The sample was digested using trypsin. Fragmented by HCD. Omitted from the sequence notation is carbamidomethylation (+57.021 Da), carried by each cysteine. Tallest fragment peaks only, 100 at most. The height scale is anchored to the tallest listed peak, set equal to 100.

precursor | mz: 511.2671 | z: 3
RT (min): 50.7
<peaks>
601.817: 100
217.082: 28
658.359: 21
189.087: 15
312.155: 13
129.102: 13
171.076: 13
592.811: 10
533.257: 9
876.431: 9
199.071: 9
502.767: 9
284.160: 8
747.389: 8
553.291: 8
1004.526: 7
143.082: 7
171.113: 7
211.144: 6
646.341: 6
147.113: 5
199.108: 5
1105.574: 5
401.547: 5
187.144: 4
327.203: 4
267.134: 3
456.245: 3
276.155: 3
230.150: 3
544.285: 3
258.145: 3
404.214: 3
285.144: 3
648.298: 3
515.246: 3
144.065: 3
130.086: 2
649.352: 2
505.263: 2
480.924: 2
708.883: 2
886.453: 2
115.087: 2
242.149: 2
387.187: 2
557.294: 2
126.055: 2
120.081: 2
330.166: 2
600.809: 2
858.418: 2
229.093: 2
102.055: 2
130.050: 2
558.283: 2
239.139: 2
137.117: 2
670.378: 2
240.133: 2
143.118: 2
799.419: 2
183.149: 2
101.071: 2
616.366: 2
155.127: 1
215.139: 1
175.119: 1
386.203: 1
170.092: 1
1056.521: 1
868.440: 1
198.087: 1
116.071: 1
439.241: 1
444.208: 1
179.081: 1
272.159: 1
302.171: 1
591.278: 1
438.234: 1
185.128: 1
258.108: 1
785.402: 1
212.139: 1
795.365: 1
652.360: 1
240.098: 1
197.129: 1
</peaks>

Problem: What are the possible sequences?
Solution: N[Deamidated]TLPTKETIEQEK (secure)

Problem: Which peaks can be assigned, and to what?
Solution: y10++ = 601.817; b2+ = 217.082; y11++ = 658.359; a2+ = 189.087; b3-H2O+ = 312.155; y1-H2O+ = 129.102; y10-H2O++ = 592.811; y4+ = 533.257; y7+ = 876.431; b2-H2O+ = 199.071; y8++ = 502.767; y6+ = 747.389; y9++ = 553.291; y8+ = 1004.526; internal PT-CO = 171.113; internal LP = 211.144; y5+ = 646.341; y1+ = 147.113; internal PT = 199.108; y9+ = 1105.574; y10+++ = 401.547; internal TL-CO = 187.144; internal PTK = 327.203; y4++ = 267.134; internal PTKE = 456.245; y2+ = 276.155; internal TK = 230.150; y9-H2O++ = 544.285; y2-H2O+ = 258.145; y3+ = 404.214; y4-H2O+ = 515.246; y1-NH3+ = 130.086; y11-H2O++ = 649.352; parent-H2O+++ = 505.263; y12++ = 708.883; b8+ = 886.453; y3-NH3+ = 387.187; internal PTKET = 557.294; b3+ = 330.166; y7-H2O+ = 858.418; imm(E) = 102.055; internal PTKETI = 670.378; internal LP-CO = 183.149; imm(Q) = 101.071; internal TL = 215.139; y3-H2O+ = 386.203; b8-H2O+ = 868.440; y11+++ = 439.241; a3+ = 302.171; internal EQ = 258.108; b7+ = 785.402; internal TK-H2O = 212.139; internal EQ-H2O = 240.098; internal TL-H2O = 197.129